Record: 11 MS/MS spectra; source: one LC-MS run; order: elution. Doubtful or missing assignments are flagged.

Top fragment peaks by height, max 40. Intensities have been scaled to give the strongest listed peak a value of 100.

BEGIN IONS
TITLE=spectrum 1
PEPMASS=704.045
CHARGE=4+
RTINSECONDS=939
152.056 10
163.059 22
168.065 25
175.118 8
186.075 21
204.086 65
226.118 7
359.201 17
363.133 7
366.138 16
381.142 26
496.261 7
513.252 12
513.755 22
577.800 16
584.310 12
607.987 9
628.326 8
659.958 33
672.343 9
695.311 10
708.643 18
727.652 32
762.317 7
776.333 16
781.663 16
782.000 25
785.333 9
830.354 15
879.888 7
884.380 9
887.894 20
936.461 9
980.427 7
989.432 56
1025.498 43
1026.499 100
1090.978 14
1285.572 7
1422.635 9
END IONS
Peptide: N[Glycan:HexNAc2Hex3Fuc1]HTHGAC[Carbamidomethyl]LVEC[Carbamidomethyl]PSHR
Reliability: 0.90
PTMs: an N-glycan of composition HexNAc2Hex3Fuc1 on N1, carbamidomethylation on C7 and carbamidomethylation on C11; Calculated monoisotopic mass: 2812.1539 Da; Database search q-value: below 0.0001
Matched peaks: [(175.118, "y_1+"), (496.261, "y_4+"), (785.333, "y_6+"), (1285.572, "y_11+"), (1422.635, "y_12+"), (381.142, "b_7-NH3++"), (168.065, "HexNAc-2H2O oxonium"), (186.075, "HexNAc-H2O oxonium"), (204.086, "HexNAc oxonium"), (366.138, "HexHexNAc oxonium"), (659.958, "Y1+++"), (708.643, "Y1+Fuc+++"), (727.652, "Y2+++"), (776.333, "Y2+Fuc+++"), (781.663, "Y3+++"), (887.894, "Y0++"), (989.432, "Y1++"), (1090.978, "Y2++"), (782.000, "Y3+++ 13C")]

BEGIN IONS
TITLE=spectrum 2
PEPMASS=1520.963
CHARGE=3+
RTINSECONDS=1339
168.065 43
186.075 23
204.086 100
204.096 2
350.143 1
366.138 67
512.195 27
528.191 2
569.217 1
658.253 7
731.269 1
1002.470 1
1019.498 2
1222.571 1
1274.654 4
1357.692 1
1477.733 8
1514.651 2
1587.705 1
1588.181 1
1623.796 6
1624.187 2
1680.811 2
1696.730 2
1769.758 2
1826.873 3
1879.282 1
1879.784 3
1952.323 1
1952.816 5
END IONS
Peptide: unassigned

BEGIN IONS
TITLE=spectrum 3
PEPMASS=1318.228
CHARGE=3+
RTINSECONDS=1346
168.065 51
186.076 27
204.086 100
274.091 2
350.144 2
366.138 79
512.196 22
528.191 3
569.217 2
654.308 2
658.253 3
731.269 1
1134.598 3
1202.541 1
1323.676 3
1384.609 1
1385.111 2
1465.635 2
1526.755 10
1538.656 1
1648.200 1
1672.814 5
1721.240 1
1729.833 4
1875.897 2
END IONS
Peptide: unassigned

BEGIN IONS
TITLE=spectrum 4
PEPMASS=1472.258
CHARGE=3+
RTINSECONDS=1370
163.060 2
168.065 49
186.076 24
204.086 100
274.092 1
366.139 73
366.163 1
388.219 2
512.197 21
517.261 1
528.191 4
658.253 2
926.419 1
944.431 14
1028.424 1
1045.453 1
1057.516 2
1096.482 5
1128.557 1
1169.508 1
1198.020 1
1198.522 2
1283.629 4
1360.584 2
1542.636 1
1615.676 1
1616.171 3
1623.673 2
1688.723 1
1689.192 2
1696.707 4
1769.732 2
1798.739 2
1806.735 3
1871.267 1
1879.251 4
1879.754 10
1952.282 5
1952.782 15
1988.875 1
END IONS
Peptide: WNNTGC[Carbamidomethyl]QALPSQDEGPSK carrying about 2426 Da of N-glycan of unsettled composition
Reliability: 0.90
Matched peaks: [(388.219, "y_4+"), (517.261, "y_5+"), (944.431, "y_9+"), (1057.516, "y_10+"), (1128.557, "y_11+"), (1045.453, "b_9+"), (926.419, "y_9-H2O+"), (1028.424, "b_9-NH3+"), (168.065, "HexNAc-2H2O oxonium"), (186.076, "HexNAc-H2O oxonium"), (204.086, "HexNAc oxonium"), (366.139, "HexHexNAc oxonium"), (512.197, "HexHexNAcFuc oxonium"), (528.191, "Hex2HexNAc oxonium"), (1096.482, "Y1++"), (1169.508, "Y1+Fuc++"), (1198.020, "Y2++"), (1988.875, "Y0+"), (1198.522, "Y2++ 13C")]

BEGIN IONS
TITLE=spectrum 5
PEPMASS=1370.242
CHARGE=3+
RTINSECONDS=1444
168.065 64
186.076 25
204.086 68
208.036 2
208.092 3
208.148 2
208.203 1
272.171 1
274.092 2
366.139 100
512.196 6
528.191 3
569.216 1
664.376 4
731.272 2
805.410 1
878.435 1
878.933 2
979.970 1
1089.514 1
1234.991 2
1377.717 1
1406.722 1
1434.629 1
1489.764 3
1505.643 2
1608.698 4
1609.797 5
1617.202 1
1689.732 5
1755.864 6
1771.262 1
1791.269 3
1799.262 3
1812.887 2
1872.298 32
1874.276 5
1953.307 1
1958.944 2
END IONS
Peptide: unknown

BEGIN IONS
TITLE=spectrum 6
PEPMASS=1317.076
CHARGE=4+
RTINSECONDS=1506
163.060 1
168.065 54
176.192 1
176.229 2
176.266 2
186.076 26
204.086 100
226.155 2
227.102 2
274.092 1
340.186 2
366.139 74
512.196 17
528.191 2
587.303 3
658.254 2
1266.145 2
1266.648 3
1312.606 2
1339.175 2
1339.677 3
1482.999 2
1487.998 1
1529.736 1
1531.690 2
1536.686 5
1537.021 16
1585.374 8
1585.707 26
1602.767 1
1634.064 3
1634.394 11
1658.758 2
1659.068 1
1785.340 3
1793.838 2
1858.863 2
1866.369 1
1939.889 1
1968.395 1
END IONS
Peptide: no reliable match

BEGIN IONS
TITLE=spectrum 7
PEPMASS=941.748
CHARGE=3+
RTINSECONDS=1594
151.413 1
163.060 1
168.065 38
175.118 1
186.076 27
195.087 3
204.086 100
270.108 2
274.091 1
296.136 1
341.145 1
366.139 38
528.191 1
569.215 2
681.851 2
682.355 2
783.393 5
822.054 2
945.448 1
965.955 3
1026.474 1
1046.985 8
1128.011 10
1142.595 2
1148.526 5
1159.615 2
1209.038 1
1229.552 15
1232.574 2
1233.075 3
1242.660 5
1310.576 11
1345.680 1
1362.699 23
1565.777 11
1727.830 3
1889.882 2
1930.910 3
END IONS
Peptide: GHTLTLN[Glycan:HexNAc5Hex4]FTR
Reliability: 0.90
PTMs: an N-glycan of composition HexNAc5Hex4 on N7; Calculated monoisotopic mass: 2822.2227 Da; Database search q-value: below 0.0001
Matched peaks: [(175.118, "y_1+"), (195.087, "b_2+"), (296.136, "b_3+"), (168.065, "HexNAc-2H2O oxonium"), (186.076, "HexNAc-H2O oxonium"), (204.086, "HexNAc oxonium"), (366.139, "HexHexNAc oxonium"), (528.191, "Hex2HexNAc oxonium"), (681.851, "Y1++"), (783.393, "Y2++"), (945.448, "Y4++"), (1026.474, "Y5++"), (1159.615, "Y0+"), (1362.699, "Y1+"), (1565.777, "Y2+"), (1727.830, "Y3+"), (1889.882, "Y4+"), (682.355, "Y1++ 13C")]

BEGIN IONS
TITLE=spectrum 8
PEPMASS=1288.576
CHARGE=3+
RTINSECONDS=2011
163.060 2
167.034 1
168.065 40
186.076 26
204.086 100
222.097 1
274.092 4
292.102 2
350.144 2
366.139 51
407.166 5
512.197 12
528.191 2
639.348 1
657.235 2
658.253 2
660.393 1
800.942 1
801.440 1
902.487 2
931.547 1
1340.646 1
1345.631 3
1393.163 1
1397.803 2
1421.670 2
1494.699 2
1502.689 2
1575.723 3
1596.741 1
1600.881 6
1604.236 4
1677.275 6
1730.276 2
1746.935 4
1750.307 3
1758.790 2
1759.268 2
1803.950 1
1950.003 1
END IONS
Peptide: VPGN[Glycan:HexNAc6Hex5Fuc1NeuAc1]VTAVLGETLK
Reliability: 0.90
PTMs: an N-glycan of composition HexNAc6Hex5Fuc1NeuAc1 on N4; Calculated monoisotopic mass: 3862.6863 Da; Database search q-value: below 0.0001
Matched peaks: [(660.393, "y_6+"), (931.547, "y_9+"), (639.348, "b_7+"), (168.065, "HexNAc-2H2O oxonium"), (186.076, "HexNAc-H2O oxonium"), (204.086, "HexNAc oxonium"), (274.092, "NeuAc-H2O oxonium"), (292.102, "NeuAc oxonium"), (366.139, "HexHexNAc oxonium"), (512.197, "HexHexNAcFuc oxonium"), (528.191, "Hex2HexNAc oxonium"), (657.235, "HexHexNAcNeuAc oxonium"), (800.942, "Y1++"), (902.487, "Y2++"), (1397.803, "Y0+"), (1600.881, "Y1+"), (1746.935, "Y1+Fuc+"), (1803.950, "Y2+"), (1950.003, "Y2+Fuc+"), (801.440, "Y1++ 13C")]

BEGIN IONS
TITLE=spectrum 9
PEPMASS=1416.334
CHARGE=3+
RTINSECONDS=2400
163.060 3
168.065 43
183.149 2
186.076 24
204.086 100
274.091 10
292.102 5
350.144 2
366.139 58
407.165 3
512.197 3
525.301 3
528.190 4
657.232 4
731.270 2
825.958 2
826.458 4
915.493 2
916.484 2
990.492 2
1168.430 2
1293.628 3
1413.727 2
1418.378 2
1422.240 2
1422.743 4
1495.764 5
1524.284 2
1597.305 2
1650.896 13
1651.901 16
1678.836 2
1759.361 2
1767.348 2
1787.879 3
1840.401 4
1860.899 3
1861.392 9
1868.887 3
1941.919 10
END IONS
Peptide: no reliable match

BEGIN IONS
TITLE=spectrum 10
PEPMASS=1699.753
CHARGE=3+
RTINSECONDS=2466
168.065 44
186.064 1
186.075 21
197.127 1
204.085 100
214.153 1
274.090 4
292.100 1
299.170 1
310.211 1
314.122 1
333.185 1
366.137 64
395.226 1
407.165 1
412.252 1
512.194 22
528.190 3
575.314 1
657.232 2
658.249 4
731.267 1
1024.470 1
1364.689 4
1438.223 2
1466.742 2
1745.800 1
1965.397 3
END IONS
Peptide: unidentified

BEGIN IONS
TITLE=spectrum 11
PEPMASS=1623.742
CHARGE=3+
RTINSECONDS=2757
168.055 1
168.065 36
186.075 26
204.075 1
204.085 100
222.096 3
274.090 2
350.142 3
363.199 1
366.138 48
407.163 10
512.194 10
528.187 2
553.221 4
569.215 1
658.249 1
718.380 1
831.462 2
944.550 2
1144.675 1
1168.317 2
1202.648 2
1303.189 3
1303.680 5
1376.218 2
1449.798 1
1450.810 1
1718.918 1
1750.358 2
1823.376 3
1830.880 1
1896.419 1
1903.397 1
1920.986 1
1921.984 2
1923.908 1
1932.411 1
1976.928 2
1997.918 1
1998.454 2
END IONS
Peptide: LSLLEEPGNGTFTVILNQLTSR, glycosylated (about 2467 Da of glycan, composition uncertain)
Reliability: 0.90
Matched peaks: [(363.199, "y_3+"), (718.380, "y_6+"), (831.462, "y_7+"), (944.550, "y_8+"), (1144.675, "y_10+"), (1449.798, "y_13+"), (168.065, "HexNAc-2H2O oxonium"), (186.075, "HexNAc-H2O oxonium"), (204.085, "HexNAc oxonium"), (366.138, "HexHexNAc oxonium"), (512.194, "HexHexNAcFuc oxonium"), (528.187, "Hex2HexNAc oxonium"), (1303.189, "Y1++"), (1376.218, "Y1+Fuc++"), (1303.680, "Y1++ 13C"), (1450.810, "y_13+ 13C")]

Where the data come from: Digestion enzyme: trypsin. The technique used to fragment the peptides was HCD.